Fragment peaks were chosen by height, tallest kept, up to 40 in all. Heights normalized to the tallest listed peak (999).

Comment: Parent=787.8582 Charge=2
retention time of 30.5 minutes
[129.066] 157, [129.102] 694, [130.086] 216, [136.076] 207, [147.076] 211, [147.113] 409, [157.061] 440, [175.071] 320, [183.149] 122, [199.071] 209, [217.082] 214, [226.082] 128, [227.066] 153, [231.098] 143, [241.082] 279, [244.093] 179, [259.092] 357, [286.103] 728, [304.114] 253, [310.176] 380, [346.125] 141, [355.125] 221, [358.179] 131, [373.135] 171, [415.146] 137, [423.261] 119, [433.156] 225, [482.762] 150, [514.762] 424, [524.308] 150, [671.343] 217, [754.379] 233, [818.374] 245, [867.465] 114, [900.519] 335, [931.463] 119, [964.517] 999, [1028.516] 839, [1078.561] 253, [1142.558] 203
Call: SSEENPLM[+15.9949]M[+15.9949]TLYK
How sure: 0.99
Lower-ranked matches: none
Molecular formula: C66H107N15O25S2; Error: +0.9 ppm; Share of listed intensity explained: 93%; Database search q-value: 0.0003; From protein: Hydrogenase, Fe-only (Cthe_0430, A3DCI9); Precursor neutral mass: 1573.702 Da; Stretches of unproven order: none
Explained peaks: [(964.517, "y8-CH4SO"), (1028.516, "y8"), (286.103, "b3-H2O"), (129.102, "y1-H2O"), (157.061, "b2-H2O"), (514.762, "y8++"), (147.113, "y1"), (310.176, "y2"), (259.092, "internal EE"), (175.071, "b2"), (241.082, "internal EE-H2O"), (1078.561, "y9-CH4SO"), (304.114, "b3"), (818.374, "y6"), (754.379, "y6-CH4SO"), (433.156, "b4"), (355.125, "internal EEN-H2O"), (671.343, "y5"), (130.086, "y1-NH3"), (217.082, "internal SE"), (147.076, "a2"), (199.071, "internal SE-H2O"), (136.076, "Imm-Y"), (1142.558, "y9"), (244.093, "internal EN"), (373.135, "internal EEN"), (524.308, "y4"), (482.762, "y8-CH4SO++"), (231.098, "internal EE-CO"), (346.125, "internal SEE"), (415.146, "b4-H2O"), (358.179, "internal PLM[+15.9949]"), (226.082, "internal EN-H2O"), (931.463, "y7"), (423.261, "y3"), (867.465, "y7-CH4SO")]

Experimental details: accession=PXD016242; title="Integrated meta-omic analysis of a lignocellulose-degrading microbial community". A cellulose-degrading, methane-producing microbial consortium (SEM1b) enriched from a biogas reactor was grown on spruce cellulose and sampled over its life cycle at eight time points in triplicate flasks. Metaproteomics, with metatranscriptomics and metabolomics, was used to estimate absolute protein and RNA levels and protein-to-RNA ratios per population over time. Recorded for this sample: organism: SEM1b microbial consortium (Ruminiclostridium thermocellum, Coprothermobacter proteolyticus, Methanothermobacter thermautotrophicus and others); material: cells from culture; medium: spruce cellulose medium; time: 23 h. The enzyme used for digestion was trypsin. Setup: Q Exactive, HCD.